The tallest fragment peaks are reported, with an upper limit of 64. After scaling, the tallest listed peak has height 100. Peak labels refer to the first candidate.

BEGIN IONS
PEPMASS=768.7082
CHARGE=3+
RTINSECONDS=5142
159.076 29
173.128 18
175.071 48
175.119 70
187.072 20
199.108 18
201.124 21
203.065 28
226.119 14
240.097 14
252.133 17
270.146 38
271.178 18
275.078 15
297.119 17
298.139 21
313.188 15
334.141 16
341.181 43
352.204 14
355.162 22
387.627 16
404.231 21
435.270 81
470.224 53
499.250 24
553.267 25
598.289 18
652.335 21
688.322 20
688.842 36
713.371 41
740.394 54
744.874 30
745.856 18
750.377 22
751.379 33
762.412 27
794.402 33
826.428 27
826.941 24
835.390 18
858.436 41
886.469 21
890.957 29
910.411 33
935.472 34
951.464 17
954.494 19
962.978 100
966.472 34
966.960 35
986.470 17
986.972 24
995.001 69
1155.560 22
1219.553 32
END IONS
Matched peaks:
m/z 175.12: y1
m/z 404.23: y4
m/z 1219.55: y11
m/z 688.32: y12^2
m/z 744.87: y13^2
m/z 794.40: y14^2
m/z 858.44: y15^2
m/z 966.47: y17^2
m/z 995.00: y18^2
m/z 203.07: b2
m/z 1155.56: y11-CH4SO
m/z 762.41: y14-CH4SO^2
m/z 962.98: y18-CH4SO^2
m/z 986.47: y18-NH3^2
m/z 298.14: b3-H2O
m/z 355.16: b4-H2O
m/z 175.07: a2
m/z 986.97: y18-NH3^2 13C
What it could be:
1. DSLGSEQVIRPGDVNWM[Oxidation]TAGR, 98%
Mass error: +2.7 ppm
Cleavages seen: 10 of 20
Taxon: Cupriavidus metallidurans
Residues whose order the peaks leave open: D1-S2, S5-E6, P11-M17, T18-G20

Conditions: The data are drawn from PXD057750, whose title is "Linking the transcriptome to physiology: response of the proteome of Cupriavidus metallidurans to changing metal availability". The sample comes from Cupriavidus metallidurans CH34. The sample: medium: Tris-buffered mineral salt medium with sodium gluconate. Proteins were subjected to digestion with trypsin. Spectra were acquired by HCD fragmentation; the instrument was Orbitrap Exploris 480.